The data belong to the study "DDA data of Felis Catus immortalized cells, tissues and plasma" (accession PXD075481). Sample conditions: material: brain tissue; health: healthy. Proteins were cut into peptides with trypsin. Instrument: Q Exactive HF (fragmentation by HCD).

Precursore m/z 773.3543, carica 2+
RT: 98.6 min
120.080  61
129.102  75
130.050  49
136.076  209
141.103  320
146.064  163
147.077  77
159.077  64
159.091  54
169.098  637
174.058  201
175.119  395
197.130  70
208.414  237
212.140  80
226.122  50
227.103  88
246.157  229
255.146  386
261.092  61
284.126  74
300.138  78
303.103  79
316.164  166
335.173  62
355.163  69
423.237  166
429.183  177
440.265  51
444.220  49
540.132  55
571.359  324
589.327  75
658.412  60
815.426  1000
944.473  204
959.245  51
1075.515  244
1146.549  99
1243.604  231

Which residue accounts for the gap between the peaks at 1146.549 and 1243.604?
Measured gap 97.055 versus residue mass 97.053: a match to proline (P).

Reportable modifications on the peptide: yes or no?
Yes, report acetylation on the N-terminus.

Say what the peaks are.
815.426 is y7 | 169.098 is PA internal | 175.119 is y1 | 141.103 is PA-CO internal | 1075.515 is y9 | 1243.604 is y11 | 246.157 is y2 | 944.473 is y8 | 174.058 is b1 | 429.183 is EPAM internal | 146.064 is a1 | 1146.549 is y10 | 227.103 is EP internal | 303.103 is b2 | 300.138 is PAM internal | 589.327 is y5 | 261.092 is ME internal

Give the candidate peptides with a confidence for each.
[Acetyl]-MEPAMEPETLEAR
Probability correct: 0.99
Alternative assignments: none in contention

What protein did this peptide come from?
Golgi associated, gamma adaptin ear containing, ARF binding protein 1 (GGA1, A0ABI8A1A9), residues 1 to 13.

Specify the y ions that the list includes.
y1, y2, y5, y7, y8, y9, y10 and y11.

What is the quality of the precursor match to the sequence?
From the calculated m/z, 773.3498, an error of +5.8 ppm follows.